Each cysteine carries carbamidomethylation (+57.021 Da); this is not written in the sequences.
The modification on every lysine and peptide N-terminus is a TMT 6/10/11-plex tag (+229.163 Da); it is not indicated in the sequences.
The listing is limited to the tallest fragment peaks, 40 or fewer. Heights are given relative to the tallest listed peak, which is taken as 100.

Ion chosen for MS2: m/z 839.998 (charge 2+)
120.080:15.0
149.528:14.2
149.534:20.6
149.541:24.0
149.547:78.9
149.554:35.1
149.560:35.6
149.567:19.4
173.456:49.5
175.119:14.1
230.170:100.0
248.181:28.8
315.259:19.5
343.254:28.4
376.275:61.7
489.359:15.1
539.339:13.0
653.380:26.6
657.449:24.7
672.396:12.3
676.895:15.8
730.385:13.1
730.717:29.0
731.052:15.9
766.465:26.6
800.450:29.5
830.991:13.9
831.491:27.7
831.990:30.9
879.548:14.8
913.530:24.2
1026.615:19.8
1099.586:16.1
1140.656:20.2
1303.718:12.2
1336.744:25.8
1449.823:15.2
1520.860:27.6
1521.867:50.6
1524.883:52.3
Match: LGGSQQLLNYK - almost certain
Monoisotopic mass: 1677.9820 Da
Protein's organism: Homo sapiens
Precursor neutral mass: 1677.981 Da
Specificity: one end was not made by the enzyme
Ions assigned:
120.080:15.0 (none)
149.528:14.2 (none)
149.534:20.6 (none)
149.541:24.0 (none)
149.547:78.9 (none)
149.554:35.1 (none)
149.560:35.6 (none)
149.567:19.4 (none)
173.456:49.5 (none)
175.119:14.1 (none)
230.170:100.0 (cleaved tag)
248.181:28.8 (none)
315.259:19.5 (a1)
343.254:28.4 (b1)
376.275:61.7 (y1)
489.359:15.1 (none)
539.339:13.0 (y2)
653.380:26.6 (y3)
657.449:24.7 (none)
672.396:12.3 (none)
676.895:15.8 (none)
730.385:13.1 (none)
730.717:29.0 (none)
731.052:15.9 (none)
766.465:26.6 (y4)
800.450:29.5 (b6)
830.991:13.9 (parent-H2O++)
831.491:27.7 (parent-NH3++)
831.990:30.9 (parent-NH3++ isotope)
879.548:14.8 (y5)
913.530:24.2 (b7)
1026.615:19.8 (b8)
1099.586:16.1 (none)
1140.656:20.2 (b9)
1303.718:12.2 (b10)
1336.744:25.8 (y10)
1449.823:15.2 (none)
1520.860:27.6 (none)
1521.867:50.6 (none)
1524.883:52.3 (none)

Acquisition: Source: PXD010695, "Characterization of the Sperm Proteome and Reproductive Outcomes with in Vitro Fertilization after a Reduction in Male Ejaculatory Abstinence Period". Organism of origin: Homo sapiens. Recorded for this sample: material: sperm from semen; clinical group: normal. The proteins were cleaved with trypsin. How were the spectra acquired? On Orbitrap Fusion, using HCD.